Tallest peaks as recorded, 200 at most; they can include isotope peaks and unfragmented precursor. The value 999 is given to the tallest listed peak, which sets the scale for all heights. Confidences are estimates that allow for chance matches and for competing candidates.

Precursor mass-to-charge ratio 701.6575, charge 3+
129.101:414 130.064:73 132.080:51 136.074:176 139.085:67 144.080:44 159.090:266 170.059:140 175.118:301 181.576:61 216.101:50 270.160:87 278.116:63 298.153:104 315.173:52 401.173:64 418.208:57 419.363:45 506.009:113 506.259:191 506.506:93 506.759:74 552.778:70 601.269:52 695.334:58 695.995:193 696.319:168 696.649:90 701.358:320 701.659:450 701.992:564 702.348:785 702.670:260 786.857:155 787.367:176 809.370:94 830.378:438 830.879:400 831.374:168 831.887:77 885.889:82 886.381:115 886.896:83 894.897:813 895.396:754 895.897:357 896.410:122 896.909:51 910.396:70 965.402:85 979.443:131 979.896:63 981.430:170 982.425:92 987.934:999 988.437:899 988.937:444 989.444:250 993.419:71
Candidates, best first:
#1 KWESGYNTRATNYNAGDR - almost certain, 99%
Calculated mass: 2101.9566 Da | Precursor mass error: -2.8 ppm | Bonds covered: 8 of 17 | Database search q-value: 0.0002 | From protein: Lysozyme C (LYZ, P61626)
Annotation: {"175.118": "y1", "418.208": "y4", "910.396": "y8", "981.430": "y9", "786.857": "y14++", "830.378": "y15++", "894.897": "y16++", "987.934": "y17++", "401.173": "y4-NH3", "885.889": "y16-H2O++", "886.381": "y16-NH3++", "298.153": "b2-NH3", "696.319": "b12-NH3++", "695.995": "precursor-NH3+++", "701.659": "precursor+++", "136.074": "immonium Y", "159.090": "immonium W", "701.992": "precursor+++ isotope", "830.879": "y15++ isotope", "831.374": "y15++ 2nd isotope", "895.396": "y16++ isotope", "895.897": "y16++ 2nd isotope", "982.425": "y9 isotope", "988.437": "y17++ isotope", "988.937": "y17++ 2nd isotope", "989.444": "y17++ 3rd isotope"}

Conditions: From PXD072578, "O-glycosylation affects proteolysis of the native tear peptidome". The sample material stems from Homo sapiens. The sample: material: tear fluid; extract: endogenous peptides (10 kDa filtrate). Note that the peptides were measured with no protease digestion. The spectra come from Orbitrap Eclipse, and fragmentation was by HCD.